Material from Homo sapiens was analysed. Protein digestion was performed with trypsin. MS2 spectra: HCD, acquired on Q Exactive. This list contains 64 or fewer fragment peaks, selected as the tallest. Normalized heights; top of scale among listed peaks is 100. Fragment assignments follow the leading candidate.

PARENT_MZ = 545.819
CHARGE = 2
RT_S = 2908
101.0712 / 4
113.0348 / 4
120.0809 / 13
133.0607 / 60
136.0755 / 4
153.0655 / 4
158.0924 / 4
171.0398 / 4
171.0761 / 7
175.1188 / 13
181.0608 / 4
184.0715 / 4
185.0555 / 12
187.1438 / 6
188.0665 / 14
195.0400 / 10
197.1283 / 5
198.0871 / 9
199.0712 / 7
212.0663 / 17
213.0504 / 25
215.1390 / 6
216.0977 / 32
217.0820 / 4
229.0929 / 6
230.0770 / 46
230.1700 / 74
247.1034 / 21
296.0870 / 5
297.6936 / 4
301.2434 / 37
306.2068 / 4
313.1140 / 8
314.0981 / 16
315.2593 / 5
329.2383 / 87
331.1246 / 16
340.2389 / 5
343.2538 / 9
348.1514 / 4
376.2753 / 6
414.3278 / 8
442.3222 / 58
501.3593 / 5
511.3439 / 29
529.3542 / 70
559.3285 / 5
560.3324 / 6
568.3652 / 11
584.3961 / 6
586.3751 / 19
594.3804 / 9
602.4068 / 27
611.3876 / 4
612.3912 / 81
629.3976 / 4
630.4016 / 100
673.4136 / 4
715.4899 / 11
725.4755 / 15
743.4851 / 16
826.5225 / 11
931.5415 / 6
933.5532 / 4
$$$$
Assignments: 133.0607: y1 | 247.1034: y2 | 348.1514: y3 | 329.2383: b1 | 442.3222: b2 | 529.3542: b3 | 630.4016: b4 | 743.4851: b5 | 229.0929: y2-H2O | 230.0770: y2-NH3 | 331.1246: y3-NH3 | 511.3439: b3-H2O | 612.3912: b4-H2O | 725.4755: b5-H2O | 826.5225: b6-H2O | 301.2434: a1 | 414.3278: a2 | 501.3593: a3 | 602.4068: a4 | 715.4899: a5 | 187.1438: internal TI-CO | 197.1283: internal TI-H2O | 198.0871: internal TN-H2O | 215.1390: internal TI | 216.0977: internal TN | 230.1700: tag ion
Interpretation: [+229.1629]-VISTITNN [99%]
Modified residues: a TMT 6/10/11-plex tag on the N-terminus
Chemical formula: C44[13C]4H84N11[15N]O16
Calculated monoisotopic mass: 1089.6233 Da
Matched intensity: 74%
From protein: Transforming growth factor-beta-induced protein ig-h3 (TGFBI, Q15582)
Location: 235-242
Organism: Homo sapiens
Neutral mass: 1089.623 Da
Cleavage: one end was not made by the enzyme
Order taken from the database: none